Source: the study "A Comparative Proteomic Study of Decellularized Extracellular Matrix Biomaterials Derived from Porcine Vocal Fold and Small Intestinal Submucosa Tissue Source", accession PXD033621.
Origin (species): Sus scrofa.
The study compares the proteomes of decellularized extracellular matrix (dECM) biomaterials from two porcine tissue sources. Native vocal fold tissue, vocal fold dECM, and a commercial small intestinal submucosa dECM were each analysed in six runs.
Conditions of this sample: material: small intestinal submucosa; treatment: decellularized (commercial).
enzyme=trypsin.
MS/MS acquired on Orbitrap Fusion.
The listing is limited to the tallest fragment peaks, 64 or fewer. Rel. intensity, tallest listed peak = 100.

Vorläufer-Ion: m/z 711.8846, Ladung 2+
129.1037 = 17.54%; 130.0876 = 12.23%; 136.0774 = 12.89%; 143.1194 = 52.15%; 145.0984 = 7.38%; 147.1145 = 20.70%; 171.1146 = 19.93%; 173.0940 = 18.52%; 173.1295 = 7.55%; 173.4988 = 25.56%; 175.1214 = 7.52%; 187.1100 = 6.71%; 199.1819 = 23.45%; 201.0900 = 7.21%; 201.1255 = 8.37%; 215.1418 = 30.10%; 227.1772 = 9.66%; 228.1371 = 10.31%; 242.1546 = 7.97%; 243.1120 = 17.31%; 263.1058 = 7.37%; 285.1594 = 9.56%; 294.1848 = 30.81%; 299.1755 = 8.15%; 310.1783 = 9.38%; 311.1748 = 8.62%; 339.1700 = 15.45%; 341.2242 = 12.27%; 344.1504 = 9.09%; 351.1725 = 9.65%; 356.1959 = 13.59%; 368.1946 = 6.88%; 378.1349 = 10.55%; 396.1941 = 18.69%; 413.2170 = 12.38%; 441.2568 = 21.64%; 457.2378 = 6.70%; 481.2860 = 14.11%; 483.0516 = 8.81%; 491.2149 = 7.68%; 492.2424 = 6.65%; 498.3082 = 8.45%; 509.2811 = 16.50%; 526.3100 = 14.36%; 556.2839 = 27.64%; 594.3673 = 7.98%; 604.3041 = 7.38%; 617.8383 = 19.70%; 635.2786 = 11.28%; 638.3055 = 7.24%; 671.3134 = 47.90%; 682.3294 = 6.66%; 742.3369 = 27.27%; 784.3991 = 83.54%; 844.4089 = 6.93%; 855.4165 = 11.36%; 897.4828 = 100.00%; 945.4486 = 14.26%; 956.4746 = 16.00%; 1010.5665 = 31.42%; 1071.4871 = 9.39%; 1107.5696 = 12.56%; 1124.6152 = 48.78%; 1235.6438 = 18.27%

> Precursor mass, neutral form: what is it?
1421.755 Da [(m/z − 1.00728) × 2].

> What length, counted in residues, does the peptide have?
Peptide length = 12 residues.

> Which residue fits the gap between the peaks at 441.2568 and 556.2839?
Observed difference: 115.0271. Matching residue: aspartate (D). Residue mass: 115.0269.

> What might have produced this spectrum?
GLQNLLLDDFFK
Chance of being right: 99%

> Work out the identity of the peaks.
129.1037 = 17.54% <y1-H2O>; 130.0876 = 12.23% <y1-NH3>; 136.0774 = 12.89% <?>; 143.1194 = 52.15% <a2>; 145.0984 = 7.38% <?>; 147.1145 = 20.70% <y1>; 171.1146 = 19.93% <b2>; 173.0940 = 18.52% <?>; 173.1295 = 7.55% <?>; 173.4988 = 25.56% <?>; 175.1214 = 7.52% <?>; 187.1100 = 6.71% <?>; 199.1819 = 23.45% <internal LL-CO>; 201.0900 = 7.21% <?>; 201.1255 = 8.37% <?>; 215.1418 = 30.10% <?>; 227.1772 = 9.66% <internal LL>; 228.1371 = 10.31% <internal NL>; 242.1546 = 7.97% <internal LQ>; 243.1120 = 17.31% <internal QN>; 263.1058 = 7.37% <internal DF>; 285.1594 = 9.56% <?>; 294.1848 = 30.81% <y2>; 299.1755 = 8.15% <b3>; 310.1783 = 9.38% <?>; 311.1748 = 8.62% <?>; 339.1700 = 15.45% <?>; 341.2242 = 12.27% <internal NLL>; 344.1504 = 9.09% <internal LDD>; 351.1725 = 9.65% <?>; 356.1959 = 13.59% <internal LQN>; 368.1946 = 6.88% <?>; 378.1349 = 10.55% <internal DDF>; 396.1941 = 18.69% <b4-NH3>; 413.2170 = 12.38% <b4>; 441.2568 = 21.64% <y3>; 457.2378 = 6.70% <internal LLDD>; 481.2860 = 14.11% <?>; 483.0516 = 8.81% <?>; 491.2149 = 7.68% <?>; 492.2424 = 6.65% <?>; 498.3082 = 8.45% <a5>; 509.2811 = 16.50% <b5-NH3>; 526.3100 = 14.36% <b5>; 556.2839 = 27.64% <y4>; 594.3673 = 7.98% <?>; 604.3041 = 7.38% <?>; 617.8383 = 19.70% <y10-H2O++>; 635.2786 = 11.28% <?>; 638.3055 = 7.24% <?>; 671.3134 = 47.90% <y5>; 682.3294 = 6.66% <?>; 742.3369 = 27.27% <?>; 784.3991 = 83.54% <y6>; 844.4089 = 6.93% <?>; 855.4165 = 11.36% <?>; 897.4828 = 100.00% <y7>; 945.4486 = 14.26% <?>; 956.4746 = 16.00% <?>; 1010.5665 = 31.42% <y8>; 1071.4871 = 9.39% <?>; 1107.5696 = 12.56% <?>; 1124.6152 = 48.78% <y9>; 1235.6438 = 18.27% <y10-NH3>